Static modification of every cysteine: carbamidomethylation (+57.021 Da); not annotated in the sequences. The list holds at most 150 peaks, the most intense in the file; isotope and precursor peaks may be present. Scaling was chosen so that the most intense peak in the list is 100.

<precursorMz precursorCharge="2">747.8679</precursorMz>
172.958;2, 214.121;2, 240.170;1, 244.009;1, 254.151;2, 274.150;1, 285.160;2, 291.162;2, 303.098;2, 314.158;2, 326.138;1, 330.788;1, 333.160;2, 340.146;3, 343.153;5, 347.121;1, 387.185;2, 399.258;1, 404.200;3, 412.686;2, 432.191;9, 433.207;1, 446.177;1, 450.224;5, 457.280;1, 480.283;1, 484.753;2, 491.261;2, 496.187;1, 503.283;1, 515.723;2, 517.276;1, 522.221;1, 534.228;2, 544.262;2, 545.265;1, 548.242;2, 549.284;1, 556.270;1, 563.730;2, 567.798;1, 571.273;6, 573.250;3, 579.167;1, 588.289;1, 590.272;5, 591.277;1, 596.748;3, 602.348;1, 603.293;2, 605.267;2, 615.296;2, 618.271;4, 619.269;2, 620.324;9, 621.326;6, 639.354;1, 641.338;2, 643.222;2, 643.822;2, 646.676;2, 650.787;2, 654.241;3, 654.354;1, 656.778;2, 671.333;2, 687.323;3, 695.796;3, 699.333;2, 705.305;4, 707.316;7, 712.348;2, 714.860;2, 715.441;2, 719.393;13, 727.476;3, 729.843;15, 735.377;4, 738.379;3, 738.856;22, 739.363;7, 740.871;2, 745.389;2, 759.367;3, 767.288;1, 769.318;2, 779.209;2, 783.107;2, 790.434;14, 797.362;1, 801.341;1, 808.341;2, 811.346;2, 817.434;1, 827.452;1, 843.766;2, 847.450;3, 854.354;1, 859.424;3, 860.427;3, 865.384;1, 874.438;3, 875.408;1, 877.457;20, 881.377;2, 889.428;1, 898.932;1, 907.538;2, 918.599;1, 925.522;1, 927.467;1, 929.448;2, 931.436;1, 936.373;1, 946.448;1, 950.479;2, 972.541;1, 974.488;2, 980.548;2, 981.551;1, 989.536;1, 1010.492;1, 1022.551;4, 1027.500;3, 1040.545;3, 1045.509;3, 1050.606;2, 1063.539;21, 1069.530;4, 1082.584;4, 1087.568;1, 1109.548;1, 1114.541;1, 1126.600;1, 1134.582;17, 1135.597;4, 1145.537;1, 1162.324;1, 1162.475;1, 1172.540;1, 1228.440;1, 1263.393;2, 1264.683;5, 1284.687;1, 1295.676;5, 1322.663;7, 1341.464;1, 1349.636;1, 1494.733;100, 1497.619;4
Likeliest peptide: ATGMAWSAVAVSESK [99%]
Chemical formula: C64H103N17O22S; Precursor error: +1.9 ppm; Precursor neutral mass: 1493.721 Da; Termini: one end was not made by the enzyme; Order taken from the database: G3-M4, S12-K15
Peak annotations:
m/z 450.224: y4
m/z 549.284: y5
m/z 620.324: y6
m/z 719.393: y7
m/z 790.434: y8
m/z 877.457: y9
m/z 1063.539: y10
m/z 1134.582: y11
m/z 567.798: y11²⁺
m/z 1322.663: y13
m/z 712.348: y14²⁺
m/z 432.191: b5
m/z 618.271: b6
m/z 705.305: b7
m/z 875.408: b9
m/z 946.448: b10
m/z 1045.509: b11
m/z 603.293: y6-NH3
m/z 1027.500: b11-H2O
m/z 1114.541: b12-H2O
m/z 590.272: a6
m/z 738.856: prec-H2O²⁺
m/z 1494.733: prec
m/z 387.185: internal-AVSE
m/z 591.277: a6+i
m/z 619.269: b6+i
m/z 621.326: y6+i
m/z 739.363: prec-H2O²⁺+i

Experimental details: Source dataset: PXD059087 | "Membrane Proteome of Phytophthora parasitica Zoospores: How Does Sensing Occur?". Sample species: Phytophthora nicotianae. The sample: material: zoospore cell body membrane fraction; time: zoospore stage; medium: V8 liquid medium, then 2% water agar for 7 days, zoospores released in water; extract: membrane-enriched (Mem-PER), SDS-PAGE gel band in-gel tryptic digest. Enzyme used for proteolysis: trypsin. The instrument was timsTOF Pro.